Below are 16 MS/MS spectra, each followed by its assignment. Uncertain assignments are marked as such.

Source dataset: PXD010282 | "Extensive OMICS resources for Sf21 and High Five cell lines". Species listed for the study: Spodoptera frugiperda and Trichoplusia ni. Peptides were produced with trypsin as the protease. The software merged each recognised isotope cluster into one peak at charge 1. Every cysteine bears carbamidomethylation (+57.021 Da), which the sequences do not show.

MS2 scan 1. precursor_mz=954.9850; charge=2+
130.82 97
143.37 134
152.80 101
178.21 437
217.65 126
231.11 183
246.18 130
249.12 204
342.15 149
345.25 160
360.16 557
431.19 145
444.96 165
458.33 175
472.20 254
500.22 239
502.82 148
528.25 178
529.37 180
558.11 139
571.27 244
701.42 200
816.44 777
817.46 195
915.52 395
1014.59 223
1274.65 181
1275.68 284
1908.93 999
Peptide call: no peptide assigned
Observed mass: 1907.955 Da

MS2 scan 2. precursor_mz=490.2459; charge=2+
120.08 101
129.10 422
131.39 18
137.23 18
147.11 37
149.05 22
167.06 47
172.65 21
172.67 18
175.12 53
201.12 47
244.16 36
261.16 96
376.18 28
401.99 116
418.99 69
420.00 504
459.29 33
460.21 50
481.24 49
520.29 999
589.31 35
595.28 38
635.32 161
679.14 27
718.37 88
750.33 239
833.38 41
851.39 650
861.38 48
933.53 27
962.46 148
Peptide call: KTDDPFTR (95%)
PTMs: none; Monoisotopic mass: 978.4771 Da; Observed mass: 978.477 Da
Fragment matches:
Imm-F	120.08
y1	175.12
b4	460.21
precursor-H2O(2+)	481.24
y4	520.29
y5	635.32
y6	750.33
y7-H2O	833.38
y7	851.39

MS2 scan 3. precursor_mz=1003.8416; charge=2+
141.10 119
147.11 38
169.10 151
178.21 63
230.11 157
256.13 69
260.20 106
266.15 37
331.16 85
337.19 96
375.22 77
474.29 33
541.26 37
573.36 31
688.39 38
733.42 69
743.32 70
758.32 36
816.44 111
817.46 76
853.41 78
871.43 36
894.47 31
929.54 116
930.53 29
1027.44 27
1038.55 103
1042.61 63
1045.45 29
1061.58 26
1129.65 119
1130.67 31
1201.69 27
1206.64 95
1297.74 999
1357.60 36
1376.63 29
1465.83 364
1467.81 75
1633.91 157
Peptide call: no peptide assigned
Observed mass: 2005.669 Da

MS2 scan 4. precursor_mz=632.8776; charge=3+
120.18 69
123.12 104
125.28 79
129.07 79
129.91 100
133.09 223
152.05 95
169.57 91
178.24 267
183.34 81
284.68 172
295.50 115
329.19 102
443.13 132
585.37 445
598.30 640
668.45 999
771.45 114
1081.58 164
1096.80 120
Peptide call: no peptide assigned
Observed mass: 1895.611 Da

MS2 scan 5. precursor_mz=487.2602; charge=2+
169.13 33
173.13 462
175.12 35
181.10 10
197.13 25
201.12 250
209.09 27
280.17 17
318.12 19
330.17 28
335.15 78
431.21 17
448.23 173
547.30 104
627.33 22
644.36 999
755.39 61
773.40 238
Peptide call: SLEPVLCR (99%)
PTMs: only the fixed ones; Monoisotopic mass: 972.5063 Da; Observed mass: 972.506 Da
Fragment matches:
PV-CO internal	169.13
a2	173.13
y1	175.12
PV internal	197.13
b2	201.12
y2-NH3	318.12
b3	330.17
y2	335.15
y3-NH3	431.21
y3	448.23
y4	547.30
y5-NH3	627.33
y5	644.36
y6-H2O	755.39
y6	773.40

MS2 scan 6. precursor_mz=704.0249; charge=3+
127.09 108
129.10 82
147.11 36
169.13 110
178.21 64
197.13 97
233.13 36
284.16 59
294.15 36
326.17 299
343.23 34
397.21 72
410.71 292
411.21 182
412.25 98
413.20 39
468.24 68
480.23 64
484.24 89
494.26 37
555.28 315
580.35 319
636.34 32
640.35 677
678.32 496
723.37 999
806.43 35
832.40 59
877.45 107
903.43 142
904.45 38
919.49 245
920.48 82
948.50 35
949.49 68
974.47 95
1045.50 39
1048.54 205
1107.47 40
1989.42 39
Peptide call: no reliable match
Observed mass: 2109.053 Da

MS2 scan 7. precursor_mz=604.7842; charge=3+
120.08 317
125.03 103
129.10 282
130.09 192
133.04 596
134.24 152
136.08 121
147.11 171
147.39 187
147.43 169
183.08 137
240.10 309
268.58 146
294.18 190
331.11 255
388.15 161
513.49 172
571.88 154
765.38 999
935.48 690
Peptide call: no reliable match
Observed mass: 1811.331 Da

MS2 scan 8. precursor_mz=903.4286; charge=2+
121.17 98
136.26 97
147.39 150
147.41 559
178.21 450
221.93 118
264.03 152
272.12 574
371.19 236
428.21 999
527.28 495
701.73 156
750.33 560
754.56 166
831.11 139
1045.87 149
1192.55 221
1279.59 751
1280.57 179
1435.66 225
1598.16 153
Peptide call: unidentified
Observed mass: 1804.843 Da

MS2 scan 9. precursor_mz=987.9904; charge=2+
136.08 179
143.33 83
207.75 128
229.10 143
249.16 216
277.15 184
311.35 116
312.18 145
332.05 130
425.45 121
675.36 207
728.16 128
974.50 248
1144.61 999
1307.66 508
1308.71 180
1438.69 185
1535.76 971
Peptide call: unidentified
Observed mass: 1973.966 Da

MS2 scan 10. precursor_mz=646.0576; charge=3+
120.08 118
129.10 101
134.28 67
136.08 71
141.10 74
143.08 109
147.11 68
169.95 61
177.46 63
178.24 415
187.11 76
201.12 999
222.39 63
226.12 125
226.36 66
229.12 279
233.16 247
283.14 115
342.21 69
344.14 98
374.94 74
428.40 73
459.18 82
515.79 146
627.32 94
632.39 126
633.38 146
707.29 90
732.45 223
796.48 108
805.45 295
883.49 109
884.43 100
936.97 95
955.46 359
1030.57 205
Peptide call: unidentified
Observed mass: 1935.151 Da

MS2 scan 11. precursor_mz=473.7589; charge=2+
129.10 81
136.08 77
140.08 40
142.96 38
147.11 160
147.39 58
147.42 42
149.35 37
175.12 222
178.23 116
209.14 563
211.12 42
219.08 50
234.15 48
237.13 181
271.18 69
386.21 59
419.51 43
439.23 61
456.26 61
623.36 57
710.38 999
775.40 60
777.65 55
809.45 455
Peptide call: HVSKFNSK (85%); anything else (15%)
PTMs: none; Monoisotopic mass: 945.5032 Da; Observed mass: 945.503 Da
Fragment matches:
y1-H2O	129.10
y1	147.11
a2	209.14
y2	234.15
b2	237.13
y5	623.36
y6	710.38
y7	809.45

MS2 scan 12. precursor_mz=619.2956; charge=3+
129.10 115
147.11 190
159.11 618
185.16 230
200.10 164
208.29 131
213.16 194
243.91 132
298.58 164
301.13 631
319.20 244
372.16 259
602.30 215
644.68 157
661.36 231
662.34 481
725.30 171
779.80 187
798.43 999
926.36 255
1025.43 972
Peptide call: unknown
Observed mass: 1854.865 Da

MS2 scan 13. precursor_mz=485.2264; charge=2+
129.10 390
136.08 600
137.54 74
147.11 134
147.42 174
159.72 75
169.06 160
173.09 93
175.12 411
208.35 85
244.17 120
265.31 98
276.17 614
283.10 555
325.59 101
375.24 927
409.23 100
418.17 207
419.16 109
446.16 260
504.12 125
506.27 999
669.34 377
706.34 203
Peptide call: EGNYMVTR (95%)
PTMs: none; Monoisotopic mass: 968.4386 Da; Observed mass: 968.438 Da
Fragment matches:
Imm-Y	136.08
b2-H2O	169.06
y1	175.12
y2	276.17
b3-H2O	283.10
y3	375.24
b4-H2O	446.16
y4	506.27
y5	669.34

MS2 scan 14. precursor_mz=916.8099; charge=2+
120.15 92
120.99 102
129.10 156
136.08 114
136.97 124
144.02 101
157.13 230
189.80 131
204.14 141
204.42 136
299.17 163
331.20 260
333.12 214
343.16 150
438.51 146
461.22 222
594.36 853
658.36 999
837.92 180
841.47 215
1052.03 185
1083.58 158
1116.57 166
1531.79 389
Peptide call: no peptide assigned
Observed mass: 1831.605 Da

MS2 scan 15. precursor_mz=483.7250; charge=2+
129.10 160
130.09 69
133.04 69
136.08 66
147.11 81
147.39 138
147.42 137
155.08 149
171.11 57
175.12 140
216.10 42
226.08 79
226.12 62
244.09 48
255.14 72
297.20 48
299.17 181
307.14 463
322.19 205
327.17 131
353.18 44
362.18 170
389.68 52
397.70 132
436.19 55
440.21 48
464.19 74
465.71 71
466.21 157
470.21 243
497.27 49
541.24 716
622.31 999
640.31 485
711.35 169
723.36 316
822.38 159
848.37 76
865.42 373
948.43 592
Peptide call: ENTHYFR (45%); anything else (55%)
Observed mass: 965.435 Da
Fragment matches:
Imm-Y	136.08
y1	175.12
a2	216.10
b2-H2O	226.08
b2	244.09
y2	322.19
y5-H2O(2+)	353.18
y5(2+)	362.18
b4-H2O	464.19
y4	622.31
y5	723.36

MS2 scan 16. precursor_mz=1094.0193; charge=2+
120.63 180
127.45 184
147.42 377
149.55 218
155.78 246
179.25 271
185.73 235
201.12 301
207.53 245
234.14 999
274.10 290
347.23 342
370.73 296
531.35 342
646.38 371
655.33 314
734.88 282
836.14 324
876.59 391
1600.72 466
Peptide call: unassigned
Observed mass: 2186.024 Da